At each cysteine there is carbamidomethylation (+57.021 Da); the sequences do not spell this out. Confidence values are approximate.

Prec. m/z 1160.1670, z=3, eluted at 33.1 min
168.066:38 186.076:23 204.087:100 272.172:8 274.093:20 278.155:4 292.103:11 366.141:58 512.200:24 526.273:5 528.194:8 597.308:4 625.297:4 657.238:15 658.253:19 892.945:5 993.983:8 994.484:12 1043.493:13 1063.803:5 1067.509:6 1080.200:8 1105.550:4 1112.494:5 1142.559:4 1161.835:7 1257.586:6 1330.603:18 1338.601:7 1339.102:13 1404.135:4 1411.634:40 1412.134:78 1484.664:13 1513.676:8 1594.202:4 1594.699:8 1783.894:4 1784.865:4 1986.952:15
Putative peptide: ALSQQN(HexNAc3Hex4Fuc1NeuAc1)VSMDLATFMK 90%
Matched intensity: 62%
Cleavages seen: 5 of 15
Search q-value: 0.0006
From protein: Mesothelin (MSLN, Q13421)
Position in protein: 518-533
Organism: Homo sapiens
Measured neutral mass: 3477.479 Da
Order not fixed by the main ion series: A1-N6, S8-L11, T13-F14, M15-K16
Labelled peaks: 204.087 is HexNAc oxonium, 366.141 is HexHexNAc oxonium, 168.066 is HexNAc-2H2O oxonium, 512.200 is HexHexNAcFuc oxonium, 186.076 is HexNAc-H2O oxonium, 274.093 is NeuAc-H2O oxonium, 657.238 is HexHexNAcNeuAc oxonium, 1986.952 is Y1+, 1339.102 is Y5++ M+1, 1043.493 is y9+, 994.484 is Y1++ M+1, 292.103 is NeuAc oxonium, 993.983 is Y1++, 528.194 is Hex2HexNAc oxonium, 1338.601 is Y5++, 1257.586 is Y4++, 526.273 is y4+, 1783.894 is Y0+, 278.155 is y2+, 1142.559 is y10+, 597.308 is y5+, 625.297 is b6-NH3+

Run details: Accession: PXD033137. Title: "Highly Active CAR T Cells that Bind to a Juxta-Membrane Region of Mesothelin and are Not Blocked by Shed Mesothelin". Source species: Homo sapiens. Enzyme: trypsin. The mass spectrometer was Orbitrap Fusion.